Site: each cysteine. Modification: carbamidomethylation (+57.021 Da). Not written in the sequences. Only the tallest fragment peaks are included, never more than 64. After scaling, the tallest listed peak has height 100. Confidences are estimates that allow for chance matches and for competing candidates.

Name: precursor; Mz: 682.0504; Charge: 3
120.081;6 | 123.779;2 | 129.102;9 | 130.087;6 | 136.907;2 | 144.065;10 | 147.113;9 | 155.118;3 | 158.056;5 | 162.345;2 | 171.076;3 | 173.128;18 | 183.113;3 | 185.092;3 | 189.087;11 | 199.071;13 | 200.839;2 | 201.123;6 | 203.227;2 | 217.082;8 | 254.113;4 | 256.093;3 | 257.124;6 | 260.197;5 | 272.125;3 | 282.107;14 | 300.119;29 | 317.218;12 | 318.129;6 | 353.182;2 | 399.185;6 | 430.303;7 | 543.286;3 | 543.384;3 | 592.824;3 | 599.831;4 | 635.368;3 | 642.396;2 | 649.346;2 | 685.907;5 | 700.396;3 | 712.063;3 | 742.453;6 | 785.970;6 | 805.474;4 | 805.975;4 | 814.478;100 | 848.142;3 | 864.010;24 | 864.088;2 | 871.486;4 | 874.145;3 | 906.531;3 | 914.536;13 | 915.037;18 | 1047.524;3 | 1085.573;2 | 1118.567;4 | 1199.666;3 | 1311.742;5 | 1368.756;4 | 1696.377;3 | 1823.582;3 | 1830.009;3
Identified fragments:
  147.11 y1+ +K
  260.20 y2+ +L
  317.22 y3+ +G
  430.30 y4+ +L
  543.38 y5+ +L
  642.40 y11++
  685.91 y12++ +S
  742.45 y13++ +L
  785.97 y14++ +S
  814.48 y15++ +G
  864.01 y16++ +V
  914.54 y17++ +T
  217.08 b2+ +DT
  318.13 b3+ +T
  129.10 y1-H2O+
  130.09 y1-NH3+
  805.47 y15-H2O++
  805.98 y15-NH3++
  199.07 b2-H2O+
  300.12 b3-H2O+
  399.19 b4-H2O+
  189.09 a2+
  173.13 int. TV-CO
  183.11 int. TV-H2O
  201.12 int. TV
  915.04 y17++ isotope
Call: DTTVGSLSQRITNQLLGLK
ID confidence: 0.99
Molecular formula: C87H154N26O30; Intensity explained: 71%; Protein match: 26S proteasome non-ATPase regulatory subunit 7 (LOC113501489, A0A7E5WCL4); Protein positions: 184-202; Species: Trichoplusia ni; Precursor neutral mass: 2043.129 Da; Order not shown by the fragments: D1-T2, Q9-Q14

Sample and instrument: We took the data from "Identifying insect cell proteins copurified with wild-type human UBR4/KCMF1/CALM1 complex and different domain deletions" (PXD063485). Species sampled: Trichoplusia ni. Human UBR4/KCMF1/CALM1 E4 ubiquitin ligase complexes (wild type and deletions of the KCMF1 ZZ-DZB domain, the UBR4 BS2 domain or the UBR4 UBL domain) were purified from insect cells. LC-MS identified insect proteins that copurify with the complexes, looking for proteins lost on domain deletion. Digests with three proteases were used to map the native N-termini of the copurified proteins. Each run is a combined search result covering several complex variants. Experimental condition: strain: High Five cells; material: purified recombinant human UBR4/KCMF1/CALM1 complex with copurified insect proteins; extract: HisTrap affinity and size-exclusion purification. Digestion was done with trypsin. Instrument and fragmentation method: Orbitrap Exploris 480, HCD.